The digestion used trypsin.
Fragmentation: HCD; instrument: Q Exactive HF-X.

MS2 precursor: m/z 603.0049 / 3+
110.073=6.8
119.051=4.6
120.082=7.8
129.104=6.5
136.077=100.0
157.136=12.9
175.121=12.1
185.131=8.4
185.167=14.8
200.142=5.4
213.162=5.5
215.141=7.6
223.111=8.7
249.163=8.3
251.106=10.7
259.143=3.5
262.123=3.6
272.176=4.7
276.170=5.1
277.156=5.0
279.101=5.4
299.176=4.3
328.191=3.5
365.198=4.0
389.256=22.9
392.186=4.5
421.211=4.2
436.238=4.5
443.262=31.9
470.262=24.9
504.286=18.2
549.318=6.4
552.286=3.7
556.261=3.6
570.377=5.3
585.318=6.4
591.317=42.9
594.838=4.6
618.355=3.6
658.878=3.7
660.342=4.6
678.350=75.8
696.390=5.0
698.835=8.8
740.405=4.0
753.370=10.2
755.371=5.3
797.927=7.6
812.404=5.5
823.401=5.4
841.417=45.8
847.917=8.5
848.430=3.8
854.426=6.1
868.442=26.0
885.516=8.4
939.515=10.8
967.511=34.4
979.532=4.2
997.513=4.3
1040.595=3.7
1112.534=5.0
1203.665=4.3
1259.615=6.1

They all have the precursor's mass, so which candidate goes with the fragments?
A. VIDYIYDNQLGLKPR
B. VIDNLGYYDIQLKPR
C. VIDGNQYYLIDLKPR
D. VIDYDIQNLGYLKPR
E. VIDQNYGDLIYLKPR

Pick A, VIDYIYDNQLGLKPR.

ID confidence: almost certain
Ion assignments:
mz,ion
136.08,immonium Y
175.12,y1
185.17,a2
213.16,b2
272.18,y2
328.19,b3
392.19,internal-IDY
570.38,y5
658.88,y11²⁺
740.41,y12²⁺
797.93,y13²⁺
1040.60,y9
1203.67,y10
Likely co-fragmented peptide: LANIHFDGVYSSDLTR, charge 3, m/z 603.31; its peaks: b2 185.13, y2 276.17, b3 299.18, y3 389.26, y4 504.29, b5 549.32, y5 591.32, y6 678.35, b6 696.39, y7 841.42, b8 868.44, b9 967.51, y9 997.51, y10 1112.53, y11 1259.62